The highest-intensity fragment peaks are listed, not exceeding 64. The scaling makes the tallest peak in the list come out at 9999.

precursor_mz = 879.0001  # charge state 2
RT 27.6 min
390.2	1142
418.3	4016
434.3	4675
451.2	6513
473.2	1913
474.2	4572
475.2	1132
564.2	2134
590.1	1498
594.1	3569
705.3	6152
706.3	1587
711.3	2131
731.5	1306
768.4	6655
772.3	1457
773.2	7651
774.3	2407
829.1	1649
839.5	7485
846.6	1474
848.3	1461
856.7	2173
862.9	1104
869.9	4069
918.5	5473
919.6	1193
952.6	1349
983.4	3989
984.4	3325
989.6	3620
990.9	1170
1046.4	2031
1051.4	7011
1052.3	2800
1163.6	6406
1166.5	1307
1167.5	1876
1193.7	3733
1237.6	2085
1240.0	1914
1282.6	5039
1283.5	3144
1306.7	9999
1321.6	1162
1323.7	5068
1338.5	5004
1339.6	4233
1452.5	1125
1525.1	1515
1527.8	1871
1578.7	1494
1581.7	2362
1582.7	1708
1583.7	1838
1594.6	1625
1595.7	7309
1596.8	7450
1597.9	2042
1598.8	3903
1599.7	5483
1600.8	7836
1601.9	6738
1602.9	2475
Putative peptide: [iTRAQ8plex]-EC[Carbamidomethyl]PNIAGFIK[iTRAQ8plex] (very strong)
Mods: an iTRAQ 8-plex tag on the N-terminus, carbamidomethylation on C2 and an iTRAQ 8-plex tag on K10 | Mass error: +3.0 ppm | Explained intensity: 35% | Bonds covered: 8 of 9 | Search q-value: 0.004
Ions assigned: b1 at 434.3 | y1 at 451.2 | y2 at 564.2 | b2 at 594.1 | y3 at 711.3 | y4 at 768.4 | y5 at 839.5 | prec-H2O^2 at 869.9 | b5 at 918.5 | b5 M+1 at 919.6 | y6 at 952.6 | b6 at 989.6 | b7 at 1046.4 | y8 at 1163.6 | b8 at 1193.7 | b9 at 1306.7 | y9 at 1323.7

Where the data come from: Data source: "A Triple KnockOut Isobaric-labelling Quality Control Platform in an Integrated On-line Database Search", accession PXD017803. The sample was sourced from Saccharomyces cerevisiae. The study presents a quality control platform for isobaric-tag (TMTpro) quantification built on a Triple Knock-Out yeast digest standard, in which knockout channels reveal ratio compression from ion interference. Labelled standard digests are acquired with different acquisition methods to compare interference and instrument performance. Enzyme used for proteolysis: trypsin. Fragmented by CID. Low-resolution MS/MS; allow 0.5 m/z on fragment masses.